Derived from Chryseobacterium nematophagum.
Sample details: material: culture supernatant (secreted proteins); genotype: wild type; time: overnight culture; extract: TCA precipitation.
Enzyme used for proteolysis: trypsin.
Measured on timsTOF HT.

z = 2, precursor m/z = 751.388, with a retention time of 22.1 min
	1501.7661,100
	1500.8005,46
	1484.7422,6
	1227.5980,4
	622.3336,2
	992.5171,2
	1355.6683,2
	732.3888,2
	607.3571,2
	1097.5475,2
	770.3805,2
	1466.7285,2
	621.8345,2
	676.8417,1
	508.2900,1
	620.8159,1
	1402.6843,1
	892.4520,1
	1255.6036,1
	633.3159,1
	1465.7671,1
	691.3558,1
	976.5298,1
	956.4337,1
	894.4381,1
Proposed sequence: VAGVGRDDASGLEQK [90%]
Modifications: none | Formula: C61H104N20O24 | Theoretical neutral mass: 1500.7532 Da | Matched intensity: 59% | Bond coverage: 4 of 14 | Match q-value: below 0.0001 | Organism: Chryseobacterium nematophagum | Order not fixed by the main ion series: A2-D8, A9-E13
Assignments:
mz,ion
732.3888,y7
770.3805,b8
1227.5980,b13
1355.6683,b14
1402.6843,y14
1501.7661,p